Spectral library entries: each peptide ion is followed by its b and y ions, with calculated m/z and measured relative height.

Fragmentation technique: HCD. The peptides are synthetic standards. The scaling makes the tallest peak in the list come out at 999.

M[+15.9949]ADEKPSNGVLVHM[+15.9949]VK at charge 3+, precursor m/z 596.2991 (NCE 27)
[147.113, 60] <y1>;
[219.080, 256] <b2>;
[246.181, 36] <y2>;
[265.641, 71] <y4^2+>;
[315.176, 140] <y5^2+>;
[334.107, 106] <b3>;
[371.718, 367] <y6^2+>;
[393.217, 140] <y3>;
[421.252, 70] <y7^2+>;
[445.190, 28] <b8^2+>;
[449.763, 91] <y8^2+>;
[463.149, 103] <b4>;
[473.700, 419] <b9^2+>;
[506.784, 33] <y9^2+>;
[523.235, 400] <b10^2+>;
[530.276, 543] <y4>;
[579.777, 206] <b11^2+>;
[598.826, 554] <y11^2+>;
[629.344, 611] <y5>;
[662.874, 145] <y12^2+>;
[697.840, 69] <b13^2+>;
[727.395, 252] <y13^2+>;
[742.428, 999] <y6>;
[771.358, 59] <b14^2+>;
[784.909, 652] <y14^2+>;
[820.427, 285] <y15^2+>;
[841.496, 56] <y7>;
[889.372, 31] <b8>;
[898.518, 67] <y8>;
[946.393, 278] <b9>;
[1012.561, 18] <y9>;
[1045.462, 232] <b10>;
[1158.546, 60] <b11>;
[1196.646, 75] <y11>;
[1257.614, 24] <b12>

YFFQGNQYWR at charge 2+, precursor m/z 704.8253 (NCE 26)
[175.119, 117] <y1>;
[311.139, 723] <b2>;
[361.198, 170] <y2>;
[458.207, 131] <b3>;
[476.225, 85] <y7^2+>;
[524.262, 161] <y3>;
[549.759, 559] <y8^2+>;
[586.266, 71] <b4>;
[623.294, 101] <y9^2+>;
[643.287, 19] <b5>;
[652.320, 90] <y4>;
[757.330, 16] <b6>;
[766.363, 126] <y5>;
[823.385, 999] <y6>;
[885.389, 28] <b7>;
[951.443, 624] <y7>;
[1048.452, 21] <b8>;
[1098.512, 965] <y8>;
[1234.532, 9] <b9>;
[1245.580, 73] <y9>

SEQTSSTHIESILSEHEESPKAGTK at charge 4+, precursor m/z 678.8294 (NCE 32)
[147.113, 91] <y1>;
[217.082, 706] <b2>;
[248.160, 40] <y2>;
[305.182, 88] <y3>;
[345.140, 133] <b3>;
[376.219, 101] <y4>;
[446.188, 60] <b4>;
[471.572, 30] <y13^3+>;
[486.225, 37] <b9^2+>;
[542.275, 293] <y10^2+>;
[601.367, 109] <y6>;
[606.796, 63] <y11^2+>;
[650.312, 220] <y12^2+>;
[650.804, 147] <b12^2+>;
[664.673, 203] <y18^3+>;
[688.399, 152] <y7>;
[698.355, 135] <y19^3+>;
[706.854, 205] <y13^2+>;
[707.346, 147] <b13^2+>;
[727.366, 221] <y20^3+>;
[756.377, 554] <y21^3+>;
[763.396, 75] <y14^2+>;
[790.059, 999] <y22^3+>;
[806.912, 190] <y15^2+>;
[815.384, 114] <b15^2+>;
[817.441, 198] <y8>;
[822.386, 87] <b23^3+>;
[832.745, 278] <y23^3+>;
[871.434, 346] <y16^2+>;
[875.759, 25] <y24^3+>;
[927.976, 262] <y17^2+>;
[946.484, 239] <y9>;
[996.505, 116] <y18^2+>;
[1047.029, 42] <y19^2+>;
[1083.543, 85] <y10>;
[1090.545, 44] <y20^2+>;
[1134.061, 92] <y21^2+>;
[1184.585, 28] <y22^2+>;
[1212.585, 22] <y11>;
[1299.618, 53] <y12>;
[1300.602, 37] <b12>;
[1412.702, 28] <y13>;
[1413.686, 28] <b13>

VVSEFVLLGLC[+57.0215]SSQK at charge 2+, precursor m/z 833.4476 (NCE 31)
[147.113, 100] <y1>;
[199.144, 226] <b2>;
[275.171, 37] <y2>;
[286.176, 91] <b3>;
[362.203, 95] <y3>;
[415.219, 98] <b4>;
[449.235, 141] <y4>;
[562.287, 250] <b5>;
[609.266, 229] <y5>;
[661.356, 64] <b6>;
[722.350, 146] <y6>;
[734.379, 28] <y13^2+>;
[774.440, 49] <b7>;
[779.372, 999] <y7>;
[892.456, 541] <y8>;
[1005.540, 537] <y9>;
[1104.608, 229] <y10>;
[1251.677, 153] <y11>;
[1380.719, 49] <y12>;
[1467.751, 183] <y13>

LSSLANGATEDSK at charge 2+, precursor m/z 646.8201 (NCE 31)
[147.113, 142] <y1>;
[201.123, 675] <b2>;
[234.145, 325] <y2>;
[288.155, 312] <b3>;
[349.172, 142] <y3>;
[401.239, 72] <b4>;
[478.214, 130] <y4>;
[579.262, 296] <y5>;
[590.278, 52] <y12^2+>;
[650.299, 183] <y6>;
[707.321, 677] <y7>;
[821.364, 821] <y8>;
[892.401, 999] <y9>;
[1005.485, 246] <y10>;
[1092.517, 511] <y11>

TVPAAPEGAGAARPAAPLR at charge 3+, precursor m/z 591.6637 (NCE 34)
[175.119, 80] <y1>;
[201.123, 70] <b2>;
[288.203, 7] <y2>;
[385.256, 8] <y3>;
[440.250, 10] <b5>;
[461.783, 4] <y9^2+>;
[490.293, 18] <y10^2+>;
[525.812, 17] <y11^2+>;
[554.323, 141] <y12^2+>;
[618.844, 84] <y13^2+>;
[624.383, 39] <y6>;
[659.349, 39] <b15^2+>;
[667.370, 999] <y14^2+>;
[694.868, 11] <b16^2+>;
[702.889, 427] <y15^2+>;
[738.408, 300] <y16^2+>;
[786.934, 477] <y17^2+>

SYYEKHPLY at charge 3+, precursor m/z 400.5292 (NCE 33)
[182.081, 999] <y1>;
[251.103, 124] <b2>;
[295.165, 161] <y2>;
[392.218, 297] <y3>;
[475.243, 98] <y7^2+>;
[529.277, 106] <y4>;
[657.372, 102] <y5>;
[786.414, 126] <y6>;
[808.362, 39] <b6>;
[949.478, 39] <y7>

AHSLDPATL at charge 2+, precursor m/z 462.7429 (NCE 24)
[132.102, 319] <y1>;
[209.103, 157] <b2>;
[233.150, 691] <y2>;
[296.135, 35] <b3>;
[304.187, 5] <y3>;
[311.153, 150] <b6^2+>;
[346.672, 124] <b7^2+>;
[397.196, 361] <b8^2+>;
[401.239, 64] <y4>;
[409.219, 45] <b4>;
[516.266, 5] <y5>;
[524.246, 545] <b5>;
[621.299, 90] <b6>;
[692.336, 999] <b7>;
[793.384, 350] <b8>

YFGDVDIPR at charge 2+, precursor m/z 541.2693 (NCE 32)
[175.119, 55] <y1>;
[272.172, 216] <y2>;
[300.179, 3] <y5^2+>;
[311.139, 145] <b2>;
[357.693, 1] <y6^2+>;
[368.160, 30] <b3>;
[385.256, 402] <y3>;
[459.738, 13] <y8^2+>;
[483.187, 29] <b4>;
[500.283, 169] <y4>;
[582.256, 2] <b5>;
[599.351, 322] <y5>;
[697.283, 2] <b6>;
[714.378, 100] <y6>;
[771.400, 999] <y7>;
[918.468, 226] <y8>

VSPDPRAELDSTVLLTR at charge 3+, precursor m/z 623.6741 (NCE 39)
[175.119, 135] <y1>;
[187.108, 74] <b2>;
[276.167, 40] <y2>;
[389.251, 96] <y3>;
[426.714, 6] <b8^2+>;
[502.335, 191] <y4>;
[601.403, 88] <y5>;
[652.341, 8] <b6>;
[687.391, 7] <y12^2+>;
[702.451, 39] <y6>;
[735.917, 999] <y13^2+>;
[789.483, 105] <y7>;
[841.957, 10] <y15^2+>;
[852.421, 38] <b8>;
[885.473, 17] <y16^2+>;
[904.510, 47] <y8>;
[1017.594, 22] <y9>;
[1146.636, 13] <y10>;
[1217.674, 29] <y11>

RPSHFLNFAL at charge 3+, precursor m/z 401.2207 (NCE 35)
[132.102, 382] <y1>;
[203.139, 46] <y2>;
[239.630, 182] <b4^2+>;
[254.161, 43] <b2>;
[313.164, 710] <b5^2+>;
[341.193, 18] <b3>;
[369.706, 326] <b6^2+>;
[426.727, 731] <b7^2+>;
[478.252, 999] <b4>;
[500.262, 73] <b8^2+>;
[625.320, 441] <b5>;
[738.405, 127] <b6>;
[852.448, 276] <b7>

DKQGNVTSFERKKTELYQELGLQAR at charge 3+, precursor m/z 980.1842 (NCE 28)
[175.119, 169] <y1>;
[244.129, 284] <b2>;
[246.156, 61] <y2>;
[372.188, 346] <b3>;
[374.215, 64] <y3>;
[429.209, 81] <b4>;
[543.252, 105] <b5>;
[544.320, 328] <y5>;
[642.321, 159] <b6>;
[657.404, 314] <y6>;
[695.857, 91] <b12^2+>;
[743.368, 76] <b7>;
[759.905, 511] <b13^2+>;
[774.923, 84] <y13^2+>;
[786.447, 387] <y7>;
[810.429, 159] <b14^2+>;
[874.950, 352] <b15^2+>;
[914.505, 428] <y8>;
[917.021, 375] <y15^2+>;
[931.492, 566] <b16^2+>;
[1013.024, 478] <b17^2+>;
[1055.076, 188] <y17^2+>;
[1077.053, 249] <b18^2+>;
[1077.569, 635] <y9>;
[1098.592, 272] <y18^2+>;
[1141.574, 205] <b19^2+>;
[1149.116, 999] <y19^2+>;
[1190.653, 187] <y10>;
[1198.116, 119] <b20^2+>;
[1198.650, 453] <y20^2+>;
[1255.672, 213] <y21^2+>;
[1283.169, 94] <b22^2+>;
[1284.182, 896] <y22^2+>;
[1348.212, 604] <y23^2+>;
[1420.743, 132] <y12>

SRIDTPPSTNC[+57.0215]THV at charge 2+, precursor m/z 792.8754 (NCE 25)
[255.145, 515] <y2>;
[356.193, 155] <y3>;
[472.251, 799] <b4>;
[516.224, 195] <y4>;
[573.299, 532] <b5>;
[630.266, 128] <y5>;
[734.336, 999] <b13^2+>;
[915.399, 146] <y8>;
[1012.452, 513] <y9>;
[1113.499, 303] <y10>;
[1229.558, 181] <b11>;
[1330.606, 443] <b12>